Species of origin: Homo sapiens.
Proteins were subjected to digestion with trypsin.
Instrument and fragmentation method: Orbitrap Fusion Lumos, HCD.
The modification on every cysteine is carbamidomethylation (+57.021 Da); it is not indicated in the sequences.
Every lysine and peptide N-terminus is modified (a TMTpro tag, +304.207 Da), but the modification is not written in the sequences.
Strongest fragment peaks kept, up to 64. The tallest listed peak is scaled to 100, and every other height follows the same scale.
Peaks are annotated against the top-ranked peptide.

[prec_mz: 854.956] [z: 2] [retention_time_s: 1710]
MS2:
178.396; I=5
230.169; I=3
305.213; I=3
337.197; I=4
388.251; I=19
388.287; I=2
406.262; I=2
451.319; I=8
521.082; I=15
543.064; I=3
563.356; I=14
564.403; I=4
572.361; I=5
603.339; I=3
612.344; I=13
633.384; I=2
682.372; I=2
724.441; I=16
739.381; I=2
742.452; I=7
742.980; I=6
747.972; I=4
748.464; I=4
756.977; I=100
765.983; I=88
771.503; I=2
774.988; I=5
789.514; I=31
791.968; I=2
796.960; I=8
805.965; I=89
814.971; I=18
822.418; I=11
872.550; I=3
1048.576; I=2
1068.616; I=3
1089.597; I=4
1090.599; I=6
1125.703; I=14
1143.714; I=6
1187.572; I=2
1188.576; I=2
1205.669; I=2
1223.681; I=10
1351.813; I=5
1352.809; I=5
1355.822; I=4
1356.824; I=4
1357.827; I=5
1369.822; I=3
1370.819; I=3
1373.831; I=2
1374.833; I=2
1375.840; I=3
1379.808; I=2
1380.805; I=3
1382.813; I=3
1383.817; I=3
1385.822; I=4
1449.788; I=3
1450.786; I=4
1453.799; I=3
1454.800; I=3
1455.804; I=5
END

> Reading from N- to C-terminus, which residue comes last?
K (lysine).

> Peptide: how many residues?
Its length is 8 residues.

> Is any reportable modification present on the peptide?
Yes, this peptide carries phosphorylation on T1 and phosphorylation on T4.

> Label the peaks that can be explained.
{"y1": 451.319, "y2": 564.403, "y4": 789.514, "y7": 1223.681, "y7++": 612.344, "b3": 739.381, "y4-H2O": 771.503, "y5-H3PO4": 872.550, "y7-H3PO4": 1125.703, "y7-H2O": 1205.669, "y7-H3PO4++": 563.356, "y7-H2O++": 603.339, "b4-H3PO4": 822.418, "precursor-H3PO4++": 805.965, "tag ion": 305.213}

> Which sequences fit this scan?
T(ph)PRT(ph)PQLK
Certainty: 99%

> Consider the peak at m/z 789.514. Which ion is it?
m/z 789.514 is assigned as y4, that is, the last 4 residues (PQLK), charge 1+.

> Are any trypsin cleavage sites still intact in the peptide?
Missed after R3; count 1.